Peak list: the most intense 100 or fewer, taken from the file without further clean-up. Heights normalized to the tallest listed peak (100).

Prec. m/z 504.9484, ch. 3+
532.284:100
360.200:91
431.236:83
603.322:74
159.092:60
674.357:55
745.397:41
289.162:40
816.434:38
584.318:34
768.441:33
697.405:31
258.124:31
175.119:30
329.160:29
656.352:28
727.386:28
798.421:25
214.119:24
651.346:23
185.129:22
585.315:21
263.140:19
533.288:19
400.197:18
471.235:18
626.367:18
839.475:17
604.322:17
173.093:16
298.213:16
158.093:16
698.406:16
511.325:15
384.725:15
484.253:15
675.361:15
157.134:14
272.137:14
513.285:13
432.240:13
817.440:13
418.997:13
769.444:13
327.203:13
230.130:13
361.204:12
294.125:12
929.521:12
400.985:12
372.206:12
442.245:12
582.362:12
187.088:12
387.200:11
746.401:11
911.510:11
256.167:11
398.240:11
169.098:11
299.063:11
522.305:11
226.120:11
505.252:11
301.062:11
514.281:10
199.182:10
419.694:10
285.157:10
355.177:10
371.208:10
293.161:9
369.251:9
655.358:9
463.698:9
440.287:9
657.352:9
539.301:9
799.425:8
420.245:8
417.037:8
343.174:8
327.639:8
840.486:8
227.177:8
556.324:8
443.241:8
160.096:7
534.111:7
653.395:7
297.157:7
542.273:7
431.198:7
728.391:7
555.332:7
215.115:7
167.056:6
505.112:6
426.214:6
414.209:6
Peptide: AAAWALLAAAATAAGGR
Estimated confidence: secure, 99%
Chemical formula: C67H109N21O19
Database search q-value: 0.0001
Protein match: Rieske domain-containing protein (CHLRE_10g450550v5, A0A2K3DB48)
Residues: 575-591
Precursor neutral mass: 1511.823 Da
Interpreted peaks:
157.134,int AL-CO
158.093,y1-NH3+
159.092,W immonium
160.096,W immonium isotope
173.093,int AT
175.119,y1+
185.129,int AL
199.182,int LL-CO
214.119,b3+
215.115,y2-NH3+
227.177,int LL
230.130,int AW-CO
256.167,int LAA
258.124,int AW
272.137,y3-NH3+
285.157,int AAAA
289.162,y3+
293.161,y7-H2O++
298.213,int ALL
327.203,int LAAA
329.160,int AAW
343.174,y4-NH3+
360.200,y4+
361.204,y4+ isotope
369.251,int ALLA
371.208,int WAL
372.206,a4+
400.197,b4+
414.209,y5-NH3+
431.236,y5+
432.240,y5+ isotope
442.245,int AWAL
443.241,a5+
471.235,b5+
532.284,y6+
533.288,y6+ isotope
556.324,a6+
584.318,b6+
603.322,y7+
604.322,y7+ isotope
656.352,y8-H2O+
657.352,y8-H2O+ isotope
674.357,y8+
675.361,y8+ isotope
697.405,b7+
698.406,b7+ isotope
727.386,y9-H2O+
728.391,y9-H2O+ isotope
745.397,y9+
746.401,y9+ isotope
768.441,b8+
769.444,b8+ isotope
798.421,y10-H2O+
799.425,y10-H2O+ isotope
816.434,y10+
817.440,y10+ isotope
839.475,b9+
911.510,y11-H2O+
929.521,y11+

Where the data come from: The sample under study is from Chlamydomonas reinhardtii. Protein digestion was performed with trypsin. The data come from Orbitrap Exploris 480.